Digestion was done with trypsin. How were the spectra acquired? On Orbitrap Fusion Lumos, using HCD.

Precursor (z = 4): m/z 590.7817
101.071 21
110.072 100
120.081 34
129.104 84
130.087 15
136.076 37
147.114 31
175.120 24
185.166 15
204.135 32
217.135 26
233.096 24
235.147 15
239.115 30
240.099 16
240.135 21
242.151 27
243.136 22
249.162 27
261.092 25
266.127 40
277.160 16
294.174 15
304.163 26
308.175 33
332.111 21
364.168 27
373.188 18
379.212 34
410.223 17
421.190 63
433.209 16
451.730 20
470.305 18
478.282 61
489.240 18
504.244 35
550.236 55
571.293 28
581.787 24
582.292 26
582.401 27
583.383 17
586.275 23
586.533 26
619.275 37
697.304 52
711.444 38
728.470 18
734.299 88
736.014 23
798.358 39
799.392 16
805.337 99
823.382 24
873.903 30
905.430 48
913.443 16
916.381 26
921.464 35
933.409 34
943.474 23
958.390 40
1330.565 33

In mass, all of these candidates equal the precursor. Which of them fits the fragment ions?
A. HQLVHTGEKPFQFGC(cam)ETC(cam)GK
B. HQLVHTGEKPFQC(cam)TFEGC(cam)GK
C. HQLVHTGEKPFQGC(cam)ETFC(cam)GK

Option B.

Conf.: 99%
Peak identities: Imm-Q (101.071) | Imm-H (110.072) | Imm-F (120.081) | y1-H2O (129.104) | y1-NH3 (130.087) | y1 (147.114) | y2 (204.135) | b2 (266.127) | b5++ (308.175) | y3 (364.168) | internal PFQ (373.188) | b3 (379.212) | y4 (421.190) | b8++ (451.730) | b4 (478.282) | y5 (550.236) | p-H2O++++ (586.275) | p-NH3++++ (586.533) | y6 (697.304) | y7 (798.358) | y16-NH3++ (933.409) | y8 (958.390) | y11 (1330.565)